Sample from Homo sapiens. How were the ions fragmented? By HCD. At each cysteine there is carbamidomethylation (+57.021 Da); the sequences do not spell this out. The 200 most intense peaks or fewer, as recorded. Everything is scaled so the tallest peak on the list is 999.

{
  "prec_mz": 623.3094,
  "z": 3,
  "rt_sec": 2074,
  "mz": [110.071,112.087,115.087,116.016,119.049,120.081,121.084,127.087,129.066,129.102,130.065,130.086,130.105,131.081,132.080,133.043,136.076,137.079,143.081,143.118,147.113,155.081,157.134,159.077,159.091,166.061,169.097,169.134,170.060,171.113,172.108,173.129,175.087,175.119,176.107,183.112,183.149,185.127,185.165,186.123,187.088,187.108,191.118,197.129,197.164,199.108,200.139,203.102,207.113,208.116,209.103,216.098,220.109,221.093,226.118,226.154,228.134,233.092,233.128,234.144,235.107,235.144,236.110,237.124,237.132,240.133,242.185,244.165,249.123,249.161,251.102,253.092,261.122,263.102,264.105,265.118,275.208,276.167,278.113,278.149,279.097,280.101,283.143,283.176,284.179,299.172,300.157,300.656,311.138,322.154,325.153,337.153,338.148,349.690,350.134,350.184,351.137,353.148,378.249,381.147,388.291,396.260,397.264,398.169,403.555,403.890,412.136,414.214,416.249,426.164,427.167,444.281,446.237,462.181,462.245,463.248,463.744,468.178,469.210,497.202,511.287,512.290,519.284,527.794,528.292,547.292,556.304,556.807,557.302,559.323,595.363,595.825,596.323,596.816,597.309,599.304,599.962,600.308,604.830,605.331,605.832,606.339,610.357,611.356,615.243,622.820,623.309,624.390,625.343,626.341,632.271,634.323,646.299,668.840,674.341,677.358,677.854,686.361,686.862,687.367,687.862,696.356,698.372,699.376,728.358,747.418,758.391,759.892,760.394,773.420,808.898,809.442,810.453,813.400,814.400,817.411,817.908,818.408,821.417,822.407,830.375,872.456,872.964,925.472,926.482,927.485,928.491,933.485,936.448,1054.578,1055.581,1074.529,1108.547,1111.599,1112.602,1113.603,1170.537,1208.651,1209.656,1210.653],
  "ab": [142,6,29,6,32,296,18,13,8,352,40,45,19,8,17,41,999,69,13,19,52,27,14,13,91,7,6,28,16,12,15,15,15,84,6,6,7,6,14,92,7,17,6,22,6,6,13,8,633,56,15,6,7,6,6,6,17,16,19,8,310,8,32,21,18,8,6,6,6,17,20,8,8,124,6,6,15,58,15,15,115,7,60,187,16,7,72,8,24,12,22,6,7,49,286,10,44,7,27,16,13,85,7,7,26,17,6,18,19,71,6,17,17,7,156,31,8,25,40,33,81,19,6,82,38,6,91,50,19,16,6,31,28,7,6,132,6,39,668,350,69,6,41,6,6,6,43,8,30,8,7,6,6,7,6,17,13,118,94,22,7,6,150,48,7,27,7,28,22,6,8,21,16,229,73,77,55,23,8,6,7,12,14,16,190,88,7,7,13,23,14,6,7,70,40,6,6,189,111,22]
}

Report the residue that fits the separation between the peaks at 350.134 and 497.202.
That is a gap of 147.068, so it matches phenylalanine (F) (residue mass 147.068).

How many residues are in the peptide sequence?
Residues: 15.

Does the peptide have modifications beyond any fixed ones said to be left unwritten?
Negative.

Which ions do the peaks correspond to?
110.07 imm. H
112.09 imm. R-NH3
120.08 imm. F
121.08 imm. F isotope
127.09 int PG-CO
136.08 imm. Y
137.08 imm. Y isotope
155.08 int PG
159.09 imm. W
175.12 y1
186.12 int GK
207.11 a2
208.12 a2 isotope
233.13 int YP-CO
235.11 b2
236.11 b2 isotope
237.13 int VH
242.19 int KI
251.10 int YD-CO
261.12 int YP
263.10 int DF
264.11 int DF isotope
276.17 y2
279.10 int YD
280.10 int YD isotope
283.14 int FY-CO
283.18 int PGK
284.18 int PGK isotope
300.16 y4++
300.66 y4++ isotope
311.14 int FY
349.69 y5++
350.13 b3
351.14 b3 isotope
396.26 int PGKI
397.26 int PGKI isotope
426.16 int YDF
427.17 int YDF isotope
446.24 int YPGK
462.25 y3
463.25 y3 isotope
463.74 y7++
469.21 a4
497.20 b4
511.29 int PGKID
512.29 int PGKID isotope
519.28 y8-NH3++
527.79 y8++
528.29 y8++ isotope
556.30 y9++
556.81 y9++ isotope
595.83 y10-H2O++
596.32 y10-H2O++ isotope
599.30 y4
600.31 y4 isotope
604.83 y10++
605.33 y10++ isotope
605.83 y10++ 2nd isotope
606.34 y10++ 3rd isotope
610.36 int PGKIDV
611.36 int PGKIDV isotope
623.31 prec+++
677.36 y11-H2O++
677.85 y11-H2O++ isotope
686.36 y11++
686.86 y11++ isotope
687.37 y11++ 2nd isotope
698.37 y5
699.38 y5 isotope
759.89 y12++
760.39 y12++ isotope
808.90 y13-NH3++
813.40 y6
814.40 y6 isotope
817.41 y13++
817.91 y13++ isotope
818.41 y13++ 2nd isotope
926.48 y7
927.49 y7 isotope
928.49 y7 2nd isotope
1054.58 y8
1055.58 y8 isotope
1111.60 y9
1112.60 y9 isotope
1113.60 y9 2nd isotope
1170.54 b10
1208.65 y10
1209.66 y10 isotope
1210.65 y10 2nd isotope

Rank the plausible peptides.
{"AYDFYPGKIDVHWTR": 0.99}

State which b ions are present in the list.
b2, b3, b4 and b10.

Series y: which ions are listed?
y1, y2, y3, y4, y5, y6, y7, y8, y9, y10, y11, y12 and y13.

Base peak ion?
m/z 136.076 is due to imm. Y, that is, the immonium ion of tyrosine.

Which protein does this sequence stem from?
Zinc-alpha-2-glycoprotein (AZGP1, P25311), residues 227 to 241.